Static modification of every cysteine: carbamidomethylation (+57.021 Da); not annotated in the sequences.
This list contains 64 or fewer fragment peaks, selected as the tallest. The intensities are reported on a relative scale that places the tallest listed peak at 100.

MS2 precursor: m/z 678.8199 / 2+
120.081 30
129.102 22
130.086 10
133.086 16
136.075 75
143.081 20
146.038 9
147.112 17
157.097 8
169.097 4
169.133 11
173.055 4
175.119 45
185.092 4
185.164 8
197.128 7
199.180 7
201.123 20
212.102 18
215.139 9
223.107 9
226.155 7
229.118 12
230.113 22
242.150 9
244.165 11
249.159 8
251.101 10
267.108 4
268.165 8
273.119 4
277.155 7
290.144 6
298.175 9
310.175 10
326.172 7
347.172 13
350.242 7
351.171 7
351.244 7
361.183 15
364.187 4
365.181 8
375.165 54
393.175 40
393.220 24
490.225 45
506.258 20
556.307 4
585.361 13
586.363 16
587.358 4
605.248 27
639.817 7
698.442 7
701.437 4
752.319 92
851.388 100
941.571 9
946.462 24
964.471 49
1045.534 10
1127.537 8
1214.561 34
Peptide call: (+43.01)-VSYLVFDEADR
Match confidence: 99%
Next best: none close
Error: -7.7 ppm
Precursor neutral mass: 1355.625 Da
Order taken from the database: none
Explained peaks:
- immonium F, 120.081
- immonium Y, 136.075
- b1, 143.081
- y1, 175.119
- b2-H2O, 212.102
- internal SY-CO, 223.107
- b2, 230.113
- internal YL-CO, 249.159
- internal SY, 251.101
- y2-NH3, 273.119
- internal YL, 277.155
- y2, 290.144
- y3, 361.183
- internal SYL, 364.187
- a3, 365.181
- b3-H2O, 375.165
- b3, 393.175
- y4, 490.225
- b4, 506.258
- y5, 605.248
- y6, 752.319
- y7, 851.388
- y8-H2O, 946.462
- y8, 964.471
- y9, 1127.537
- y10, 1214.561

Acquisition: The biological material was derived from Homo sapiens. Experimental condition: run type: fraction series; strain: HEK293; material: cells; dose: 250 µg peptide; fraction: 01. The digest was prepared with trypsin. Fragmented by HCD.